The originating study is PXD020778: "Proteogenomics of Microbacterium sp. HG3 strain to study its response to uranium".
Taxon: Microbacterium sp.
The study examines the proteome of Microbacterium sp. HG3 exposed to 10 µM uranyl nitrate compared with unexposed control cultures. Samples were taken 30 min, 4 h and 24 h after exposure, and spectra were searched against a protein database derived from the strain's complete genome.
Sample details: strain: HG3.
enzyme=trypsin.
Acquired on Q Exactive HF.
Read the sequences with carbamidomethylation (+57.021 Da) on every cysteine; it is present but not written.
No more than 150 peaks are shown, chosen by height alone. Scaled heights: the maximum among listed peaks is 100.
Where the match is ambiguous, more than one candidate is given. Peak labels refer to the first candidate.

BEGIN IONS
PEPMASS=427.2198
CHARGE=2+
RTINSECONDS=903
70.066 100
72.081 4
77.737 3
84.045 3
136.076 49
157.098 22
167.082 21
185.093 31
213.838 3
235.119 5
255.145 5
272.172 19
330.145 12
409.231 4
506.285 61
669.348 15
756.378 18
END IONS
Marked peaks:
70.066 imm P
136.076 imm Y
157.098 a2
167.082 b2-18
185.093 b2
235.119 internal PH
255.145 y2-17
272.172 y2
330.145 b3-18
409.231 y3
506.285 y4
669.348 y5
756.378 y6
Interpretation: PSYPHPR
Reliability: very high
Mods: none
Monoisotopic mass: 852.4242 Da
Bond coverage: 5 of 6
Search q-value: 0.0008
Precursor neutral mass: 852.425 Da
Peptide ends: one end was not made by the enzyme